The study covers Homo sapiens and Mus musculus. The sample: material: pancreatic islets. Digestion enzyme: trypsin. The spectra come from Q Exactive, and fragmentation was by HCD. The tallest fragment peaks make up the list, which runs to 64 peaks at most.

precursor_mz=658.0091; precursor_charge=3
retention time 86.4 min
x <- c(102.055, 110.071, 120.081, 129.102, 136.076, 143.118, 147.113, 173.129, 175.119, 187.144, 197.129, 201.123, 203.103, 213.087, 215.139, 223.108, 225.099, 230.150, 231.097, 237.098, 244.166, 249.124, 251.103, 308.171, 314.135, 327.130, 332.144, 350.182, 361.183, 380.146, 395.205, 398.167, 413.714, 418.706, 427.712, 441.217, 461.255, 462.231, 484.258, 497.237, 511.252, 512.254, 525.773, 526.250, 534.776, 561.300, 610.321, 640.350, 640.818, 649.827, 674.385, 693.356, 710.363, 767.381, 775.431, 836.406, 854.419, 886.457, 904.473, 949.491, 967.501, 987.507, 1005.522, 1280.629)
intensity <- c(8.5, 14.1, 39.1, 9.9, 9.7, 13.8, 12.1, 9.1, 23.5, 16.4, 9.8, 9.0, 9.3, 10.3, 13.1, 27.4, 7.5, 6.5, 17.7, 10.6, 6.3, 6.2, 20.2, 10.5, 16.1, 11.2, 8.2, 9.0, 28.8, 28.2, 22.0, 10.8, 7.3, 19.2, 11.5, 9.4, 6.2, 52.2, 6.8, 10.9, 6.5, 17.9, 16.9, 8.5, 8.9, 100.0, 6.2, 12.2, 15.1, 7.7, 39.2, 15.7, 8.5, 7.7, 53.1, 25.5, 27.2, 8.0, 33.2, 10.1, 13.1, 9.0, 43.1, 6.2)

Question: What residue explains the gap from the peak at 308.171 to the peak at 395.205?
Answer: The step is 87.034; serine (S) has residue mass 87.032 and matches it.

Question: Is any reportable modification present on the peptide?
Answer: No, there is none to report.

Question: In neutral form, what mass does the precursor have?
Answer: (m/z − 1.00728) × 3 = 1971.005 Da.

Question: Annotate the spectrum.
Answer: imm. E at 102.055, imm. H at 110.071, imm. F at 120.081, a2 at 143.118, int(SI-CO) at 173.129, y1 at 175.119, int(IT-CO) at 187.144, int(IT-H2O) at 197.129, int(SI) at 201.123, int(TE-CO) at 203.103, int(TE-H2O) at 213.087, int(IT) at 215.139, y4-NH3++ at 223.108, int(HS) at 225.099, int(TE) at 231.097, b3 at 308.171, int(TET-H2O) at 314.135, int(TET) at 332.144, y3 at 361.183, b4 at 395.205, b9-H2O++ at 418.706, b9++ at 427.712, y4 at 462.231, b10++ at 484.258, b11-H2O++ at 525.773, b11++ at 534.776, y5 at 561.300, b13-H2O++ at 640.818, b13++ at 649.827, y6 at 674.385, b7 at 710.363, b8 at 767.381, y7 at 775.431, b9-H2O at 836.406, b9 at 854.419, y8-H2O at 886.457, y8 at 904.473, b10-H2O at 949.491, b10 at 967.501, y9-H2O at 987.507, y9 at 1005.522, b13-H2O at 1280.629

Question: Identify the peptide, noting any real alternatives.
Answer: LGHSPAFGSITETIVTGER (prob. 99%)

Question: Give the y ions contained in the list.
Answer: y1, y3, y4, y5, y6, y7, y8 and y9.

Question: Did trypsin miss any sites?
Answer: No missed sites.

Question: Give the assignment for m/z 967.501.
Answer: m/z 967.501: b10, the first 10 residues (LGHSPAFGSI), charge 1+.

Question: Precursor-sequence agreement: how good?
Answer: Using the theoretical m/z of 658.0093, one obtains an error of -0.3 ppm.